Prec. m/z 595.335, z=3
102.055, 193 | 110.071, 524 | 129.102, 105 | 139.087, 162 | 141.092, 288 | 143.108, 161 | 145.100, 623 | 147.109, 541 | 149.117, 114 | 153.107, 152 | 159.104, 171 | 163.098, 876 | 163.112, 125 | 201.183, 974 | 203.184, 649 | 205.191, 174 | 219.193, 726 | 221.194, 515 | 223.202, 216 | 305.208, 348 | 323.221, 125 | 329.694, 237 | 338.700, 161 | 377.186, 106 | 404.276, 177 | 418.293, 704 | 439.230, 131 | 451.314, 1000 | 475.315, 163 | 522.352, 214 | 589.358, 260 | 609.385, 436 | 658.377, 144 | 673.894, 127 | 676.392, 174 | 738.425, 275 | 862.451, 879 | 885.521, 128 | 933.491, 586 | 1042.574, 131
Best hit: [iTRAQ8plex]-LGNSADALESAK[iTRAQ8plex] (0.99)
Mods: an iTRAQ 8-plex tag on the N-terminus and an iTRAQ 8-plex tag on K12 | Chemical formula: C62[13C]14H130N20[15N]2O26 | Calculated mass: 1782.9937 Da | Share of listed intensity explained: 39% | Bonds covered: 10 of 11 | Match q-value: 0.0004 | Order not shown by the fragments: A5-D6
Ions assigned:
102.06	imm(E)
305.21	tag ion
418.29	b1
451.31	y1
475.32	b2
522.35	y2
589.36	b3
609.39	y3
658.38	b4-H2O
676.39	b4
738.43	y4
862.45	b6
933.49	b7

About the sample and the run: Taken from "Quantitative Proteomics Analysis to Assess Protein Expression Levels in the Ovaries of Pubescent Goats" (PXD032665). The biological source of the sample is Capra hircus. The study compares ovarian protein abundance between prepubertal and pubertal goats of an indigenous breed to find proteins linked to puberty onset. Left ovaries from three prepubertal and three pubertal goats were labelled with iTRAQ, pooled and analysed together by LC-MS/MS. Recorded for this sample: strain: Anhui white goat; material: ovary; itraq mix: prepubertal and pubertal ovaries. The sample was digested using trypsin. Acquired on Q Exactive HF.